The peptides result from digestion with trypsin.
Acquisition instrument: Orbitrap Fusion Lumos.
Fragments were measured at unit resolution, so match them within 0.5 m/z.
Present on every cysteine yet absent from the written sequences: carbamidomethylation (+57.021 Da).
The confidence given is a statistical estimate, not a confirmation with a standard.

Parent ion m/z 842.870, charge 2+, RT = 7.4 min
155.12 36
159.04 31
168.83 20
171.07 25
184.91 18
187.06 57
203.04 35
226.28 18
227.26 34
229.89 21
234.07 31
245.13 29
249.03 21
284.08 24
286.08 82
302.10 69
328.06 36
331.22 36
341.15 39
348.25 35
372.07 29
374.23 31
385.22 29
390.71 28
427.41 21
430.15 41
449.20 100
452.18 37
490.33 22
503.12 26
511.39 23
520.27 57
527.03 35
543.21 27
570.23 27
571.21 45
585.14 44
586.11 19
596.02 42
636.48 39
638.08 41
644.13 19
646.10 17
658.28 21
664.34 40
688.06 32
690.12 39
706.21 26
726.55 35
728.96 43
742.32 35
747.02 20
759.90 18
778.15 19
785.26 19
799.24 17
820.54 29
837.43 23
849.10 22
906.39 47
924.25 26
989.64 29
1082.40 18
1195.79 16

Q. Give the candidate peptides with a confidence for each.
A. GEDSTLASSMGEATNSK
Confidence in the match: firm

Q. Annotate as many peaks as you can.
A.
  159.04 a(2)
  187.06 b(2)
  234.07 y(2)
  284.08 b(3)-H2O
  302.10 b(3)
  348.25 y(3)
  372.07 b(4)-NH3
  449.20 y(4)
  490.33 b(5)
  520.27 y(5)
  706.21 y(7)
  837.43 y(8)
  1082.40 y(11)

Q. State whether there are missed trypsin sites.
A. Missed sites: 0.

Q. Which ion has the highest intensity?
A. The signal at m/z 449.20 is annotated y(4): the last 4 residues (TNSK), charge 1+.